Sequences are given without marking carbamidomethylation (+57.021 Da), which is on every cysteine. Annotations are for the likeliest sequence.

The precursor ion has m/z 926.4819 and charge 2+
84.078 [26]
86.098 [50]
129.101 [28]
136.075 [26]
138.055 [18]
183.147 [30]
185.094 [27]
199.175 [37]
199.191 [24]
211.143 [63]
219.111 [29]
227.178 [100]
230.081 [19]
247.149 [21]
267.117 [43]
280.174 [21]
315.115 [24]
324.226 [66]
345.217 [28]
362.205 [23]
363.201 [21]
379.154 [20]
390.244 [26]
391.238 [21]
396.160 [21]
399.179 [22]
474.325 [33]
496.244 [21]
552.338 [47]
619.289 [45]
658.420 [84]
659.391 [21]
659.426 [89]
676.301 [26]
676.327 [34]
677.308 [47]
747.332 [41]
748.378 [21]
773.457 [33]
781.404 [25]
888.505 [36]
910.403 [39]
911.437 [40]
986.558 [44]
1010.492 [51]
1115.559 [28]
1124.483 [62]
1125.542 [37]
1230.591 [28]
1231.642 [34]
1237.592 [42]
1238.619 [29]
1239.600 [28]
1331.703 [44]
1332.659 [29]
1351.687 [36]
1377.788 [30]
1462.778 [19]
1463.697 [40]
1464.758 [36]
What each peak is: 362.205 y3 +SQK, 619.289 y5 +PC, 676.301 y6 +G, 747.332 y7 +A, 910.403 y8 +Y, 1124.483 y10 +DV, 1237.592 y11 +L, 129.101 y1-H2O, 496.244 y9-H2O(2+), 1332.659 y12-H2O, 86.098 immonium L/I, 136.075 immonium Y
Likeliest peptide: KYPLLLDVYAGPCSQK
Probability: 90%
PTMs: only the fixed ones
Molecular formula: C85H134N20O24S
Theoretical neutral mass: 1850.9601 Da
Precursor error: -5.8 ppm
Cleavages seen: 7 of 15
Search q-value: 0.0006
Measured neutral mass: 1850.949 Da

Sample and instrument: Biological source: Homo sapiens. Digestion enzyme: trypsin. Which instrument? TripleTOF 5600.